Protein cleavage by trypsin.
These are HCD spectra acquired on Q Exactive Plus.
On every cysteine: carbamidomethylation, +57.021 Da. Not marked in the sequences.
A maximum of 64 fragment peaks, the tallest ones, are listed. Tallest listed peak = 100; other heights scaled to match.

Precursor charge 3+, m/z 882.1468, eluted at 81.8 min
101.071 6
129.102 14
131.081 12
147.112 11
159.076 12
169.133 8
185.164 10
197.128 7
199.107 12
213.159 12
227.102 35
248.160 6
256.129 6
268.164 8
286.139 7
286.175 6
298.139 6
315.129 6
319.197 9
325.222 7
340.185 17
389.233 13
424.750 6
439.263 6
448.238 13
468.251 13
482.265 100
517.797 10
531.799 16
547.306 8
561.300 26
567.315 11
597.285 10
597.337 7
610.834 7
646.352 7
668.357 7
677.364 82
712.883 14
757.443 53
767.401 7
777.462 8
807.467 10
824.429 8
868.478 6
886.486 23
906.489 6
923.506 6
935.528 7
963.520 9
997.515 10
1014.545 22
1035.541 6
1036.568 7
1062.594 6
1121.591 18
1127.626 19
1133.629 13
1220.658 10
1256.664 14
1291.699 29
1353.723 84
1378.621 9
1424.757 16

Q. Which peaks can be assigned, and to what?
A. y1 at 147.112; y2 at 248.160; y3 at 319.197; y4 at 448.238; y5 at 547.306; y7 at 757.443; y8 at 886.486; y9 at 1014.545; y10 at 1127.626; y11 at 1256.664; y12 at 1353.723; y12^2 at 677.364; y13 at 1424.757; y13^2 at 712.883; b2 at 159.076; b3 at 256.129; b6 at 597.337; b8 at 807.467; b9 at 935.528; b11 at 1121.591; b11^2 at 561.300; b12 at 1220.658; b12^2 at 610.834; b13 at 1291.699; b13^2 at 646.352; y1-H2O at 129.102; y8-H2O at 868.478; y9-NH3 at 997.515; y12-H2O^2 at 668.357; a2 at 131.081; internal PV-CO at 169.133; internal IV-CO at 185.164; internal PV at 197.128; internal PE-CO at 199.107; internal IV at 213.159; internal PE at 227.102; internal APV at 268.164; internal ADV at 286.139; internal APE at 298.139; internal QAD at 315.129; internal PVK at 325.222; internal PEL at 340.185; internal PVKN at 439.263; internal PELQE at 597.285; imm. Q at 101.071

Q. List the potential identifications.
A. SAPVKNPLQADVAPELQEPIVEATK [99%]

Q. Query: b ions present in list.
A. b2, b3, b6, b8, b9, b11, b12 and b13.

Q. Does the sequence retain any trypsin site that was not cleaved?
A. The peptide has 1, after K5.

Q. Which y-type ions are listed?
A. y1, y2, y3, y4, y5, y7, y8, y9, y10, y11, y12 and y13.